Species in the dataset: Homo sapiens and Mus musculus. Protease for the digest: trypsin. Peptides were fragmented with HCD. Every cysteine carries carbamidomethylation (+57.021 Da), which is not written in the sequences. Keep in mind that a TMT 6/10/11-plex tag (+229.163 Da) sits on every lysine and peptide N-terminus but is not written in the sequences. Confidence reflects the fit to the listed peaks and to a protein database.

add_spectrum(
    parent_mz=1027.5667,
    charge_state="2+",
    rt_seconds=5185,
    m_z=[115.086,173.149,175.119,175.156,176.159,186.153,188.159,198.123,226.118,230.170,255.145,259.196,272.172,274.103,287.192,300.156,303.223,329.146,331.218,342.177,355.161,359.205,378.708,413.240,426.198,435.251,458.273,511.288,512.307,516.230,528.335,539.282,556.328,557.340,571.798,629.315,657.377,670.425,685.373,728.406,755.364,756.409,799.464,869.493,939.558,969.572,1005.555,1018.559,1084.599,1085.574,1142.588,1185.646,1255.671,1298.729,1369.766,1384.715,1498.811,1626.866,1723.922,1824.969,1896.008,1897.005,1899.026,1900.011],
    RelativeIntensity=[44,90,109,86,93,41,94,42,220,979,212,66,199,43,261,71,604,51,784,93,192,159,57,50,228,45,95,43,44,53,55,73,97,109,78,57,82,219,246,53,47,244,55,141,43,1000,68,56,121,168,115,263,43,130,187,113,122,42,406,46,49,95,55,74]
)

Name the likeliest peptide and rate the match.
TPQEAITDGLEIVVSPR (confident)

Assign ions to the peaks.
y1 175.119; PQ-CO internal 198.123; PQ internal 226.118; whole tag 230.170; y2-NH3 255.145; y2 272.172; TDG internal 274.103; GLE internal 300.156; a1 303.223; QEA internal 329.146; b1 331.218; y3-NH3 342.177; PQE internal 355.161; y3 359.205; GLEI internal 413.240; PQEA internal 426.198; y4 458.273; a3 528.335; PQEAI internal 539.282; b3 556.328; y5 557.340; a4 657.377; y6 670.425; b4 685.373; b5 756.409; y7 799.464; b6 869.493; y9 969.572; precursor-H2O²⁺ 1018.559; y10 1084.599; b8 1085.574; b9 1142.588; y11 1185.646; b10 1255.671; y12 1298.729; y13 1369.766; b11 1384.715; y14 1498.811; y15 1626.866; y16 1723.922

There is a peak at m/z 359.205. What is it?
The peak at m/z 359.205 is the ion y3, which here means the last 3 residues (SPR), charge 1+.

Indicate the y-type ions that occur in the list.
y1, y2, y3, y4, y5, y6, y7, y9, y10, y11, y12, y13, y14, y15 and y16.

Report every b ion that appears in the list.
b1, b3, b4, b5, b6, b8, b9, b10 and b11.

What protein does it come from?
E3 ubiquitin-protein ligase RING2 (RNF2, Q99496, Homo sapiens), residues 27 to 43; number of other genes with the same peptide: 1.